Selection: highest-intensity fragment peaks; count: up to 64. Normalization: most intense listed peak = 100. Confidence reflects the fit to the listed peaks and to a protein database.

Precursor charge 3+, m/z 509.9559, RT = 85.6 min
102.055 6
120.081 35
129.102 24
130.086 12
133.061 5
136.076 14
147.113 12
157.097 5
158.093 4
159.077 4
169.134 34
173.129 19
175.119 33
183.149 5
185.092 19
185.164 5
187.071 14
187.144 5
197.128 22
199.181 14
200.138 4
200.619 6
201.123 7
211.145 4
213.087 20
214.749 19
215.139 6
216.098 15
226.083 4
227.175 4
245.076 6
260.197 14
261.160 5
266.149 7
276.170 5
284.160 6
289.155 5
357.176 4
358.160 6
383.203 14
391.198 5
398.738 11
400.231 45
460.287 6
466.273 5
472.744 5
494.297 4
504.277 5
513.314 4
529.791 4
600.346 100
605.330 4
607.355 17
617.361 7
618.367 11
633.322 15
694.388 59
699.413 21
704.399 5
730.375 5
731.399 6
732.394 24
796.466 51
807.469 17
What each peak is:
175.119: y1 +R
400.231: y3 +PQ
200.619: y3++
513.314: y4 +I
600.346: y5 +S
699.413: y6 +V
796.466: y7 +P
398.738: y7++
276.170: b2 +FK
391.198: b3 +D
633.322: b5 +EI
732.394: b6 +V
158.093: y1-NH3
383.203: y3-NH3
605.330: a5
704.399: a6
504.277: p-NH3+++
169.134: int. VP-CO
173.129: int. SI-CO
183.149: int. IP-CO
197.128: int. VP
201.123: int. SI
211.145: int. IP
245.076: int. DE
266.149: int. PVS-H2O
284.160: int. PVS
358.160: int. DEI
494.297: int. PVSIP
102.055: Imm-E
120.081: Imm-F
Best hit: FKDEIVPVSIPQR
Assignment confidence: confident, 99%
Could also be: none found
Calculated mass: 1526.8457 Da
Backbone bonds with an ion: 9 of 12
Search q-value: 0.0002

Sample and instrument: Proteins were digested with trypsin. Tandem mass spectra were obtained on Q Exactive HF.